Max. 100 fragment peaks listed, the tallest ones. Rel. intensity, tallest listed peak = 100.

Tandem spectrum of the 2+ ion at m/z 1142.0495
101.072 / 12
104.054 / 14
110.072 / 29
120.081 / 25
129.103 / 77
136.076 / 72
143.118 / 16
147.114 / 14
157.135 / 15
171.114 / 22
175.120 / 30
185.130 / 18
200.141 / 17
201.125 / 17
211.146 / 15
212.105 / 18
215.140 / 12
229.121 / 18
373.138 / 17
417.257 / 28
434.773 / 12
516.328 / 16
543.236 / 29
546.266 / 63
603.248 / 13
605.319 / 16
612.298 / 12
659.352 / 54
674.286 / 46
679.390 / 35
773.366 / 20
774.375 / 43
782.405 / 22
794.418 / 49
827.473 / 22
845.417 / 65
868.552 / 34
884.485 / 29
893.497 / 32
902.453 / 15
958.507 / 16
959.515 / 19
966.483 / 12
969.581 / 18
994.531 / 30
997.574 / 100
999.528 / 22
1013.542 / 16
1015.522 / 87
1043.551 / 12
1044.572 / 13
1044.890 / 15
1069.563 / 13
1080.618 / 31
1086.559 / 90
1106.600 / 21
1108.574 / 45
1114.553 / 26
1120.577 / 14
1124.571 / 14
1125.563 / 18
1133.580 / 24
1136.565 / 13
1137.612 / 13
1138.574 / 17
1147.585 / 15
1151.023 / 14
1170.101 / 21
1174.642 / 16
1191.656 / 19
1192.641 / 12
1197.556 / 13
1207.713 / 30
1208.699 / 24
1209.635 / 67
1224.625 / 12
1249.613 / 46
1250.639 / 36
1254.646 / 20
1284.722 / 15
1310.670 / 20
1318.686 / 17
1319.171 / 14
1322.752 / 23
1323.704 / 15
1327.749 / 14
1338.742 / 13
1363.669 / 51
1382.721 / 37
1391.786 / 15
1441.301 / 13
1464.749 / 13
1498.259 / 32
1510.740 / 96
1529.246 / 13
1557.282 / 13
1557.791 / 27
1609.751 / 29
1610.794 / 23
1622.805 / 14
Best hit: AVEGADMVFNYAGIADIGEANR (prob. 99%)
Modified residues: none | Calculated mass: 2282.0637 Da | Precursor mass error: +9.1 ppm | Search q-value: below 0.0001 | Order taken from the database: A1-V2, E3-M7, G18-N21
Annotated peaks: y1 (175.120); y5 (546.266); y6 (659.352); y7 (774.375); y8 (845.417); y9 (958.507); y10 (1015.522); y11 (1086.559); y12 (1249.613); y13 (1363.669); y14 (1510.740); b2 (171.114); b7 (674.286); a2 (143.118); internal EGAD (373.138); imm. M (104.054); imm. F (120.081); imm. Y (136.076); y9 isotope (959.515)

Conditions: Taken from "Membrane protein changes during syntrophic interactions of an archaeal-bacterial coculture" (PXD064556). The study covers Nitratidesulfovibrio vulgaris str. Hildenborough and Methanococcus maripaludis S2. Conditions of this sample: material: whole cells; medium: CCMA medium, anaerobic, 37 °C; time: stationary phase. Peptides were produced with trypsin as the protease. Instrument: Orbitrap Exploris 480, HCD.